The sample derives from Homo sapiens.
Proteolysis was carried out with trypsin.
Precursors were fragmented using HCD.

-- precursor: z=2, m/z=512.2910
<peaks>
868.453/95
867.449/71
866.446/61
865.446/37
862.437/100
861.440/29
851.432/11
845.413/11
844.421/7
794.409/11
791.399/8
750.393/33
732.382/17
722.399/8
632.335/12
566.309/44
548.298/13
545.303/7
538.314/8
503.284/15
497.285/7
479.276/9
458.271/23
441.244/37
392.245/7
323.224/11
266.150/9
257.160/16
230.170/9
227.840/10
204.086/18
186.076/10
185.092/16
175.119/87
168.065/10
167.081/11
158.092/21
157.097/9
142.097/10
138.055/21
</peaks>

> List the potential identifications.
[TMTpro]-SSSPSVR
Confidence in the match: almost certain
Also possible: none

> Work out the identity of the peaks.
175.119 is y1, 566.309 is b3, 441.244 is y4-NH3, 750.393 is b5, 458.271 is y4, 158.092 is y1-NH3, 732.382 is b5-H2O, 257.160 is y2-NH3, 503.284 is precursor-H2O^2, 548.298 is b3-H2O, 632.335 is y6, 479.276 is b2, 722.399 is a5, 538.314 is a3, 392.245 is b1, 545.303 is y5